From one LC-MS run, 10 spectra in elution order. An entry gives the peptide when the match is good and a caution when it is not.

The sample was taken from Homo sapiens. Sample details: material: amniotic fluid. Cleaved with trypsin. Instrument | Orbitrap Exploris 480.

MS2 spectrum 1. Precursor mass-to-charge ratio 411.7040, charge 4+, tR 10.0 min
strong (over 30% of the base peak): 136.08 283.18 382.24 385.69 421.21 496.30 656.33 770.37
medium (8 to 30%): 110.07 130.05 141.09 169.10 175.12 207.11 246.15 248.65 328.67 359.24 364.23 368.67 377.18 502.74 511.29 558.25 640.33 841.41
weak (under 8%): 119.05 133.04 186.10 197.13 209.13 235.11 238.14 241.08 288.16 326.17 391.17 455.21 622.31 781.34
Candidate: K[Carbamidomethyl]PVEEYANC[Carbamidomethyl]HLAR (0.45); alternatively [Carbamidomethyl]-KPVEEYANC[Carbamidomethyl]HLAR (0.30)
The peaks do not settle the modification site.
Measured neutral mass: 1642.787 Da
Matched peaks for the first candidate: immonium H 110.07, immonium C(cam) 133.04, immonium Y 136.08, y_1 175.12, PV internal 197.13, YA internal 235.11, y_2 246.15, y_4^2+ 248.65, b_2 283.18, PVE internal 326.17, y_5^2+ 328.67, y_3 359.24, b_3-H2O 364.23, y_6-NH3^2+ 377.18, b_3 382.24, y_6^2+ 385.69, y_7^2+ 421.21, PVEE internal 455.21, y_4 496.30, y_8^2+ 502.74, b_4 511.29, y_9-H2O^2+ 558.25, b_5 640.33, y_5 656.33, y_6 770.37, y_7 841.41

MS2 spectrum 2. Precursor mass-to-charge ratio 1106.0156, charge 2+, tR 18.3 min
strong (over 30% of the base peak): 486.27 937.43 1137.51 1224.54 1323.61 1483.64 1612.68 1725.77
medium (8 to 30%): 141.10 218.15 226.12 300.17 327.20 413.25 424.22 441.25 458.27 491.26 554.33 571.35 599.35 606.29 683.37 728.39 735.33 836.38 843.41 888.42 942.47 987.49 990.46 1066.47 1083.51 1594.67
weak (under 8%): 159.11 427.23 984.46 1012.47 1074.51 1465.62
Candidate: NSVGKIEC[Carbamidomethyl]VSAETTEDC[Carbamidomethyl]IAK (0.99)
Modified residues: carbamidomethylation on C8 and carbamidomethylation on C17; Organism: Homo sapiens; Measured neutral mass: 2210.017 Da
Matched peaks: y_2 218.15, b_5 486.27, y_4 491.26, b_6 599.35, y_5 606.29, b_7 728.39, y_6 735.33, y_7 836.38, b_8 888.42, y_8 937.43, b_9 987.49, y_9 1066.47, y_10 1137.51, y_11 1224.54, y_12 1323.61, y_13-H2O 1465.62, y_13 1483.64, y_14-H2O 1594.67, y_14 1612.68, y_15 1725.77

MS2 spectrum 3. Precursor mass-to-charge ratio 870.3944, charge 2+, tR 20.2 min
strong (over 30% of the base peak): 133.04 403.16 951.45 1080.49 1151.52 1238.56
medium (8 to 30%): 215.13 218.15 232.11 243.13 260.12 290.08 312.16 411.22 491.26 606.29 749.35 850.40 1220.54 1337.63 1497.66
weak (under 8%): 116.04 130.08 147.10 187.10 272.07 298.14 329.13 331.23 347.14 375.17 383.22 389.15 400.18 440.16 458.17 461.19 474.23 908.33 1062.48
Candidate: IEC[Carbamidomethyl]VSAETTE[Methyl]DC[Carbamidomethyl]IAK (0.90)
Modified residues: carbamidomethylation on C3, methylation on E10 and carbamidomethylation on C12; Organism: Homo sapiens; Measured neutral mass: 1738.774 Da
Matched peaks: y_1-NH3 130.08, immonium C(cam) 133.04, y_2 218.15, b_2 243.13, EC[Carbamidomethyl] internal 290.08, C[Carbamidomethyl]VS-H2O internal 329.13, y_3 331.23, C[Carbamidomethyl]VS internal 347.14, a_3 375.17, EC[Carbamidomethyl]V internal 389.15, b_3 403.16, TTE[Methyl]D internal 461.19, y_4 491.26, y_5 606.29, y_6 749.35, y_7 850.40, y_8 951.45, y_9-H2O 1062.48, y_9 1080.49, y_10 1151.52, y_11-H2O 1220.54, y_11 1238.56, y_12 1337.63, y_13 1497.66

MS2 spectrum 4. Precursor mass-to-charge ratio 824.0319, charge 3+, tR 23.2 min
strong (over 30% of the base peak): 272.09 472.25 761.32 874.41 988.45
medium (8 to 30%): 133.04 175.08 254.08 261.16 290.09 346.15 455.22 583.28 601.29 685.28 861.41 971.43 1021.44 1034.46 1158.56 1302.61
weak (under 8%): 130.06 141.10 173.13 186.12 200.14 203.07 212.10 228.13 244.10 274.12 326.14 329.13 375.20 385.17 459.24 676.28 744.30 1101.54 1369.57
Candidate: DSSLC[Carbamidomethyl]K[Carbamidomethyl]LC[Carbamidomethyl]M[Oxidation]GSGLNLC[Carbamidomethyl]EPNNK (0.75)
Measured neutral mass: 2469.074 Da
Matched peaks: immonium C(cam) 133.04, LN-CO internal 200.14, b_2 203.07, PN internal 212.10, LN internal 228.13, y_2 261.16, b_3-H2O 272.09, PNN internal 326.14, C[Carbamidomethyl]K[Carbamidomethyl] internal 346.15, y_3 375.20, b_4-H2O 385.17, y_4-NH3 455.22, LC[Carbamidomethyl]K[Carbamidomethyl] internal 459.24, y_4 472.25, y_5-H2O 583.28, y_5 601.29, b_12-H2O^2+ 676.28, b_12^2+ 685.28, y_6-NH3 744.30, y_6 761.32, b_7 861.41, y_7 874.41, y_8-NH3 971.43, y_8 988.45, b_8 1021.44, y_17^2+ 1034.46, y_9 1101.54, y_10 1158.56, y_12 1302.61, b_12 1369.57

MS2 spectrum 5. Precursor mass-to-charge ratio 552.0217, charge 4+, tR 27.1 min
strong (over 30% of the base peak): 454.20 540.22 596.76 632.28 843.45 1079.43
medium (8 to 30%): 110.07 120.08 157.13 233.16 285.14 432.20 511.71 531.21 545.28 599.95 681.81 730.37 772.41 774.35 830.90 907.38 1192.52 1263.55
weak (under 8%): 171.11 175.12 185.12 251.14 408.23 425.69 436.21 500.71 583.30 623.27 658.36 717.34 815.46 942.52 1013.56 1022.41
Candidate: IFFHLNAVALGDGGH[Carbamidomethyl]YTC[Carbamidomethyl]R (0.70)
Measured neutral mass: 2204.058 Da
Matched peaks: immonium H 110.07, immonium F 120.08, AV internal 171.11, y_1 175.12, a_2 233.16, b_3 408.23, y_6^2+ 425.69, FFH internal 432.20, y_7^2+ 454.20, y_8^2+ 511.71, y_9-H2O^2+ 531.21, y_9^2+ 540.22, b_4 545.28, y_10^2+ 596.76, y_16^3+ 599.95, y_11-H2O^2+ 623.27, y_11^2+ 632.28, y_12^2+ 681.81, y_13^2+ 717.34, b_6 772.41, y_14^2+ 774.35, a_7 815.46, y_15^2+ 830.90, b_7 843.45, y_7 907.38, b_8 942.52, b_9 1013.56, y_8 1022.41, y_9 1079.43, y_10 1192.52, y_11 1263.55

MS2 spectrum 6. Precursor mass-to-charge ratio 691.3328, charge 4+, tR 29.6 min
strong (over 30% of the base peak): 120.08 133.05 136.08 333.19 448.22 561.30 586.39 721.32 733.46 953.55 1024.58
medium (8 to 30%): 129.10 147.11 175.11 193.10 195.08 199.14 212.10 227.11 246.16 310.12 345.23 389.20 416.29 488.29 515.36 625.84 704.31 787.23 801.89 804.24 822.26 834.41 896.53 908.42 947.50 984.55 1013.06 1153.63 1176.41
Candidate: NPDPWAKN[Deamidated]LNEKDYELLC[Carbamidomethyl]LDGTR (0.40); alternatively NPDPWAKNLN[Deamidated]EKDYELLC[Carbamidomethyl]LDGTR (0.35)
The peaks do not settle the modification site.
Measured neutral mass: 2761.302 Da
Matched peaks for the first candidate: immonium Y 136.08, b_2-NH3 195.08, b_2 212.10, y_3 333.19, y_4 448.22, y_5 561.30, y_6-NH3 704.31, y_6 721.32, y_7 834.41, b_15^2+ 908.42, y_8 947.50

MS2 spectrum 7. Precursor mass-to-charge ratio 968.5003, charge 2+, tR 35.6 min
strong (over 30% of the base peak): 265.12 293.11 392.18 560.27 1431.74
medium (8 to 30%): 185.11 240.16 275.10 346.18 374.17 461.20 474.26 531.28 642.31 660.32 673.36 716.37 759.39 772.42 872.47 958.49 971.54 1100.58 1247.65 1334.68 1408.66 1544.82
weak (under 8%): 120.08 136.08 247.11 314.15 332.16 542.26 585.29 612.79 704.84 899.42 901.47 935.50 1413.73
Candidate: EYVLPSFEVIVEPTE[Carbamidomethyl]K (0.35); alternatively EYVLPSFEVIVE[Carbamidomethyl]PTEK (0.35)
The peaks do not settle the modification site.
Measured neutral mass: 1934.986 Da
Matched peaks for the first candidate: immonium F 120.08, immonium Y 136.08, a_2 265.12, b_2-H2O 275.10, b_2 293.11, PSF-H2O internal 314.15, PSF internal 332.16, b_3-H2O 374.17, b_3 392.18, PSFE internal 461.20, y_4 531.28, PSFEV internal 560.27, y_5-H2O 642.31, y_5 660.32, PSFEVI internal 673.36, y_12^2+ 716.37, y_6 759.39, y_7 872.47, y_8 971.54, y_9 1100.58, y_10 1247.65, y_11 1334.68, y_12-H2O 1413.73, y_12 1431.74, y_13 1544.82

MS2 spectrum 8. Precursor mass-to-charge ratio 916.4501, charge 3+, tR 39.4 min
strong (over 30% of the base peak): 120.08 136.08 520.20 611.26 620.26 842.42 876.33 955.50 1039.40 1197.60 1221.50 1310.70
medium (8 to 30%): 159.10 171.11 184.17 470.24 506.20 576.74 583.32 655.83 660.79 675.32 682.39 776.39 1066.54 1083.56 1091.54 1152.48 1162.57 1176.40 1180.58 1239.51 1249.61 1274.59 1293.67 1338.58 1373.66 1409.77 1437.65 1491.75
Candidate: RM[Oxidation]PC[Carbamidomethyl]AEDYLSVVLNQLC[Carbamidomethyl]VLH[Carbamidomethyl]EK (0.60); alternatively RM[Oxidation]PC[Carbamidomethyl]AEDYLSVVLNQLC[Carbamidomethyl]VLHE[Carbamidomethyl]K (0.15)
The peaks do not settle the modification site.
Measured neutral mass: 2746.328 Da
Matched peaks for the first candidate: immonium Y 136.08, y_3 470.24, b_8^2+ 520.20, b_9^2+ 576.74, y_4 583.32, b_10-H2O^2+ 611.26, b_10^2+ 620.26, b_11-H2O^2+ 660.79, y_5 682.39, y_6 842.42, b_7 876.33, y_7 955.50, b_8 1039.40, y_8-NH3 1066.54, y_8 1083.56, b_9 1152.48, y_9-NH3 1180.58, y_9 1197.60, b_10-H2O 1221.50, b_10 1239.51, b_11-CH4SO 1274.59, y_10-NH3 1293.67, y_10 1310.70, b_11 1338.58, b_12-CH4SO 1373.66, y_11 1409.77, b_12 1437.65

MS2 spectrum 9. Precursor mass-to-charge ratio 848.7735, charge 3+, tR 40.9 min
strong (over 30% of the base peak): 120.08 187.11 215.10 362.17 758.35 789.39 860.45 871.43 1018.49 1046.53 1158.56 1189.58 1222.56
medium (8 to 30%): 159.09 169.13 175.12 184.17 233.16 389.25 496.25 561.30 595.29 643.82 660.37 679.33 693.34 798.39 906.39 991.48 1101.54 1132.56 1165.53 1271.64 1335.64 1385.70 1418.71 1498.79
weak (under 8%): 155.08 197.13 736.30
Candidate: GPEEEH[Carbamidomethyl]LGILGPVIWAEVGDTIR (0.40); alternatively GPE[Carbamidomethyl]EEHLGILGPVIWAEVGDTIR (0.10); alternatively GPEEE[Carbamidomethyl]HLGILGPVIWAEVGDTIR (0.10); alternatively GPEE[Carbamidomethyl]EHLGILGPVIWAEVGDTIR (0.10)
The peaks do not settle the modification site.
Measured neutral mass: 2543.299 Da
Matched peaks for the first candidate: b_2 155.08, immonium W 159.09, y_1 175.12, y_3 389.25, y_5 561.30, b_12^2+ 643.82, y_6 660.37, b_6 736.30, y_8 860.45, b_8 906.39, y_9 1046.53, b_10 1132.56, b_11 1189.58, b_13 1385.70, b_14 1498.79

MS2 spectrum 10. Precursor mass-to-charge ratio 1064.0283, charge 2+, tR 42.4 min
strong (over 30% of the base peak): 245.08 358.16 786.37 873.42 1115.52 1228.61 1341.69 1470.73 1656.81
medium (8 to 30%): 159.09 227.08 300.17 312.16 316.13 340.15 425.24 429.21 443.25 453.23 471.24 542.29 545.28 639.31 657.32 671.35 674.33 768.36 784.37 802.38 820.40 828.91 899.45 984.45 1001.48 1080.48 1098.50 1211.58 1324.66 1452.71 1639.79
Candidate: EDLIWELLNQAQEH[Carbamidomethyl]FGK (0.70)
Measured neutral mass: 2126.042 Da
Matched peaks: immonium W 159.09, b_2 245.08, IW internal 300.17, WE internal 316.13, b_3-H2O 340.15, b_3 358.16, IWE internal 429.21, a_4 443.25, b_4-H2O 453.23, b_4 471.24, y_4 545.28, b_5-H2O 639.31, b_5 657.32, y_11^2+ 671.35, y_5 674.33, b_6-H2O 768.36, y_6-H2O 784.37, b_6 786.37, y_6 802.38, y_13-NH3^2+ 820.40, y_13^2+ 828.91, y_7 873.42, b_7 899.45, y_8-NH3 984.45, y_8 1001.48, y_9-NH3 1098.50, y_9 1115.52, y_10-NH3 1211.58, y_10 1228.61, y_11-NH3 1324.66, y_11 1341.69, y_12-H2O 1452.71, y_12 1470.73, y_13-NH3 1639.79, y_13 1656.81